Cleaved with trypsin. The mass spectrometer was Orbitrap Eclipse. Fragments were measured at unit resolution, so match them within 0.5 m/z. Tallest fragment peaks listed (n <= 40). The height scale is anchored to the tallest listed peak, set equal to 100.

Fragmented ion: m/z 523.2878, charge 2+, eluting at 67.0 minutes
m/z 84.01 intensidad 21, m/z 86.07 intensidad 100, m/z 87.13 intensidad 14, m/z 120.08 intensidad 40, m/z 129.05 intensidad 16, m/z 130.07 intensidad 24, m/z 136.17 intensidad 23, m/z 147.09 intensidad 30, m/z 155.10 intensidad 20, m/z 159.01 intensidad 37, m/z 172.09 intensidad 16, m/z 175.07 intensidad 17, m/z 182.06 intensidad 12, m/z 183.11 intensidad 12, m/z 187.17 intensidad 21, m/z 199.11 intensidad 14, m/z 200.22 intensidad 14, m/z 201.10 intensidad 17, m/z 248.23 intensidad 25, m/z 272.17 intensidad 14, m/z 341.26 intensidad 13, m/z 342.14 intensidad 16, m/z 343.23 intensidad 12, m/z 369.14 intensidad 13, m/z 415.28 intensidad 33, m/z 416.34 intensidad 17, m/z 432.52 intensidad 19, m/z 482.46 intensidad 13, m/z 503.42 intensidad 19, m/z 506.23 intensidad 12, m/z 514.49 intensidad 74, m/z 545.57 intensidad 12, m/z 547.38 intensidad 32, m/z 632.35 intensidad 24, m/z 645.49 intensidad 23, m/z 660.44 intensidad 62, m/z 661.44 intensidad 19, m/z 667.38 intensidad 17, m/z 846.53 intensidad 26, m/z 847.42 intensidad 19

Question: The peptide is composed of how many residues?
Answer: The peptide has 9 residues.

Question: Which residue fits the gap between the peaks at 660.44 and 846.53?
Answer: A residue mass of 186.08, that of tryptophan (W), matches the observed gap of 186.09.

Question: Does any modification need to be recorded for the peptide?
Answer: No modification to report.

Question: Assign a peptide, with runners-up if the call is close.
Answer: QAWLDALTK (prob. 99%)

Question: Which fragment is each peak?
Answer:
- 147.09: y1
- 248.23: y2
- 547.38: y5
- 660.44: y6
- 846.53: y7
- 200.22: b2
- 182.06: b2-H2O
- 183.11: b2-NH3
- 369.14: b3-NH3
- 667.38: b6-H2O
- 172.09: a2
- 514.49: p-H2O++
- 86.07: imm L/I
- 159.01: imm W
- 661.44: y6 13C

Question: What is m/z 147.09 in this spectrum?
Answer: The ion observed at m/z 147.09 is y1. It represents the last residue (K), charge 1+.

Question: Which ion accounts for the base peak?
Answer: What appears at m/z 86.07 is imm L/I, namely the immonium ion of leucine or isoleucine.

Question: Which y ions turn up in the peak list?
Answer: y1, y2, y5, y6 and y7.